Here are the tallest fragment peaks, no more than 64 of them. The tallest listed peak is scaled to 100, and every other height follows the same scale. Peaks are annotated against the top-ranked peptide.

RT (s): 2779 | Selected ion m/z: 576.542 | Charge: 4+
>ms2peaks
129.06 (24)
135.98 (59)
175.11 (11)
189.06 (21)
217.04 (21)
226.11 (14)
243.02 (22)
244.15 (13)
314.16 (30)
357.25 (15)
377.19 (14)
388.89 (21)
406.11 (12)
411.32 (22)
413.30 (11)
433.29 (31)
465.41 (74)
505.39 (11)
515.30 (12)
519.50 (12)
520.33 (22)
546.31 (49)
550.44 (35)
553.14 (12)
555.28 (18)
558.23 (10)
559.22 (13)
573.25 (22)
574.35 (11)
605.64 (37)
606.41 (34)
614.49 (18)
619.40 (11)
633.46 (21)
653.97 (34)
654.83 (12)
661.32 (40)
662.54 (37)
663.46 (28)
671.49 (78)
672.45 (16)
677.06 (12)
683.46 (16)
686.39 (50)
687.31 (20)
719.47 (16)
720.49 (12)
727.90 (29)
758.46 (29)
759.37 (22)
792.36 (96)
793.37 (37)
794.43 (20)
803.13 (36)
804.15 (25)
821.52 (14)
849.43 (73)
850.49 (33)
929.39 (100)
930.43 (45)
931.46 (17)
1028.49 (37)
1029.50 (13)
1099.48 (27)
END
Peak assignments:
175.11 y1 +R
433.29 y4 +SGN
546.31 y5 +I
661.32 y6 +D
792.36 y7 +M
929.39 y8 +H
465.41 y8++
1028.49 y9 +V
1099.48 y10 +A
550.44 y10++
614.49 y11++ +Q
671.49 y12++ +N
727.90 y13++ +I
217.04 b2 +SE
573.25 b5 +LKD
686.39 b6 +L
849.43 b7 +Y
555.28 b5-H2O
189.06 a2
135.98 immonium Y
574.35 b5 isotope
687.31 b6 isotope
793.37 y7 isotope
850.49 b7 isotope
930.43 y8 isotope
1029.50 y9 isotope
Peptide candidates:
1) SELKDLYINQAVHMDISGNR (prob. 99%)
Chemical formula: C98H159N29O33S; Theoretical neutral mass: 2302.1376 Da; Intensity explained: 59%; Cleavages seen: 14 of 19; Precursor neutral mass: 2302.139 Da; Order not fixed by the main ion series: S1-E2, L3-D5, S17-N19

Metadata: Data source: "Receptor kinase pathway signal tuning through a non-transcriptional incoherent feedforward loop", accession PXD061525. The sample analysed here came from Arabidopsis thaliana. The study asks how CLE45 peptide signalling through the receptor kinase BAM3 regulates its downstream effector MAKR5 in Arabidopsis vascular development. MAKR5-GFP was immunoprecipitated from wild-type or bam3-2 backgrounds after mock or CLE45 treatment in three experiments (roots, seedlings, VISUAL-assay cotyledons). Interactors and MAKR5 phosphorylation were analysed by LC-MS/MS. The peptides result from digestion with trypsin. The measurements were made on Orbitrap Fusion. Fragment masses are of low resolution, good to about 0.5 m/z.